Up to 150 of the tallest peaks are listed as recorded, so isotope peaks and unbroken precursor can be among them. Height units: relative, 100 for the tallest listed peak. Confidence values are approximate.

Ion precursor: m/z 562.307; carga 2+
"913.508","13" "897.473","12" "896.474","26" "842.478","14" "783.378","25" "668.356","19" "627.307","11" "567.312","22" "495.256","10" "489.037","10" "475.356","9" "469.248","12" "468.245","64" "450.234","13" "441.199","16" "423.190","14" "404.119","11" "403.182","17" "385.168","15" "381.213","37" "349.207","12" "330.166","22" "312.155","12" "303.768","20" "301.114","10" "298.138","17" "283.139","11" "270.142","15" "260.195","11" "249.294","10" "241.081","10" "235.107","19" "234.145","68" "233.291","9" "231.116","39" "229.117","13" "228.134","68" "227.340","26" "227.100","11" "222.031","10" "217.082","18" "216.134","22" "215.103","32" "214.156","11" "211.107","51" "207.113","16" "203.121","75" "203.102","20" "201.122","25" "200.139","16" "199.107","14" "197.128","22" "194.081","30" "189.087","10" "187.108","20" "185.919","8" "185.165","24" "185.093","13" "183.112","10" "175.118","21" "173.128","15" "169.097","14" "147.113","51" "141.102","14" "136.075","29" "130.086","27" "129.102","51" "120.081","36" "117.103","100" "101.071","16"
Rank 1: VQLDTVSFSK
Certainty: 90%
Elemental formula: C50H82N12O17
Calculated mass: 1122.5921 Da
Cleavages seen: 7 of 9
From protein: Paramyosin, long form (Prm, P35415)
Measured neutral mass: 1122.599 Da
Order not fixed by the main ion series: V1-Q2, L3-D4
Peak assignments: immonium Q 101.071; immonium F 120.081; y1-H2O 129.102; y1-NH3 130.086; y1 147.113; a2 200.139; b2-NH3 211.107; y2-H2O 216.134; b2 228.134; y2 234.145; internal LDT-H2O 312.155; internal LDT 330.166; y3 381.213; internal DTVS 403.182; y4-H2O 450.234; y4 468.245; y4 iso1 469.248; y5 567.312; y6 668.356; y8 896.474; y8 iso1 897.473

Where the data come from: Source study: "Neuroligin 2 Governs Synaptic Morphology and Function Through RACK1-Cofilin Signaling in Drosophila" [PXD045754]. Sample origin: Drosophila melanogaster. Sample details: extract: affinity pull-down. Digestion enzyme: trypsin. Setup: Q Exactive, HCD.